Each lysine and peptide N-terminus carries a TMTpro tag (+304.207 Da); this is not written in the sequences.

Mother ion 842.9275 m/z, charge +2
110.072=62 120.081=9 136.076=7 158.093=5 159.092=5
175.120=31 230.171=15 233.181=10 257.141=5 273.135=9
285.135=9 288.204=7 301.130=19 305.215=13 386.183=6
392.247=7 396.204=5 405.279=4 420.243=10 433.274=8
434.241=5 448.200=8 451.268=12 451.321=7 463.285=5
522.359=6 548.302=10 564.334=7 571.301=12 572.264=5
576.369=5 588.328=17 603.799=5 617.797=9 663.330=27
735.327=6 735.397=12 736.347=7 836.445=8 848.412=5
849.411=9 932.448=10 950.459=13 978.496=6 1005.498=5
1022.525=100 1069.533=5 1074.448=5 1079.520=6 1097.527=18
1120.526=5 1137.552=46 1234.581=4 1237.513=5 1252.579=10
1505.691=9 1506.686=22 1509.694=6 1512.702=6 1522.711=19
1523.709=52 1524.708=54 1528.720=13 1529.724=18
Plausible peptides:
- QDDWTFHYLR (confident, 99%)
PTMs: only the fixed ones | Molecular formula: C72[13C]7H110N18[15N]2O21 | Share of listed intensity explained: 64% | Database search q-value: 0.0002 | From protein: NADH dehydrogenase [ubiquinone] 1 alpha subcomplex subunit 10, mitochondrial (Ndufa10, Q99LC3) | Species: Mus musculus | Precursor neutral mass: 1683.840 Da | Residues the ladder does not order: none
Peaks accounted for: 110.07 -> H immonium, 120.08 -> F immonium, 136.08 -> Y immonium, 158.09 -> y1-NH3, 159.09 -> W immonium, 175.12 -> y1, 257.14 -> int(FH-CO), 273.14 -> int(HY-CO), 285.14 -> int(FH), 288.20 -> y2, 301.13 -> int(HY), 305.22 -> whole tag, 386.18 -> int(TFH), 405.28 -> a1, 433.27 -> b1, 434.24 -> y3-NH3, 448.20 -> int(FHY), 451.27 -> y3, 548.30 -> b2, 571.30 -> y4-NH3, 572.26 -> int(WTFH), 588.33 -> y4, 617.80 -> b7²⁺, 663.33 -> b3, 735.40 -> y5, 836.45 -> y6, 849.41 -> b4, 932.45 -> b5-H2O, 950.46 -> b5, 1005.50 -> y7-NH3, 1022.53 -> y7, 1069.53 -> a6, 1079.52 -> b6-H2O, 1097.53 -> b6, 1120.53 -> y8-NH3, 1137.55 -> y8, 1234.58 -> b7, 1252.58 -> y9

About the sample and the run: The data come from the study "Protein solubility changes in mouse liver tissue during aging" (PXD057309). Taxon: Mus musculus. The sample: run type: fraction series; material: liver; fraction: 40. Peptides were generated by digestion with trypsin. The instrument in this experiment was Orbitrap Exploris 480; ions were fragmented by HCD.